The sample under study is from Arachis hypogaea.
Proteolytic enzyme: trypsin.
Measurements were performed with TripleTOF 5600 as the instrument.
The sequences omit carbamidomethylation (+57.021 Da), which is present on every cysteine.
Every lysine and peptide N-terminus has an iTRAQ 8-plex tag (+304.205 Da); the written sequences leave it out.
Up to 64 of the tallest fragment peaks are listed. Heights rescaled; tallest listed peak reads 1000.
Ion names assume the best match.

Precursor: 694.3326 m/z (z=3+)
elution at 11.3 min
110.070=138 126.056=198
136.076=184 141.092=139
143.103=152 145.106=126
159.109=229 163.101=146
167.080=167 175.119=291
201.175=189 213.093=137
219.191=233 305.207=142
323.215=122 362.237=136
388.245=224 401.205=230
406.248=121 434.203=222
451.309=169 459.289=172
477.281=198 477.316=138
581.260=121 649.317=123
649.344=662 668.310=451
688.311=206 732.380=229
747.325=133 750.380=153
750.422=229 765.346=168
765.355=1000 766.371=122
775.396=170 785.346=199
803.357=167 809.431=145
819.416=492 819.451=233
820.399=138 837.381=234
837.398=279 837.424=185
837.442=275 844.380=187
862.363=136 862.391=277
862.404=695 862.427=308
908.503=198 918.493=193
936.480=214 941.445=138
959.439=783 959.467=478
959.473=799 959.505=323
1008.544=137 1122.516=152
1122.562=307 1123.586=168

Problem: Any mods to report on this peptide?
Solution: No, none to report.

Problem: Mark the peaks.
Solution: 175.119 y1+ | 434.203 y4+ | 581.260 y5+ | 668.310 y6+ | 765.355 y7+ | 862.404 y8+ | 959.467 y9+ | 649.344 b4+ | 750.380 b5+ | 837.424 b6+ | 936.480 b7+ | 1122.562 b9+ | 844.380 y8-H2O+ | 941.445 y9-H2O+ | 765.346 y15-H2O++ | 459.289 b2-H2O+ | 732.380 b5-H2O+ | 819.416 b6-H2O+ | 918.493 b7-H2O+ | 809.431 a6+ | 908.503 a7+

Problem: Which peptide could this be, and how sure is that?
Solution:
- TAGDTSVADPPPSFSGDR, secure

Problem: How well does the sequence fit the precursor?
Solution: m/z calculated: 694.3411. Resulting error: -12.3 ppm.

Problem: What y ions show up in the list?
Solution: y1, y4, y5, y6, y7, y8 and y9.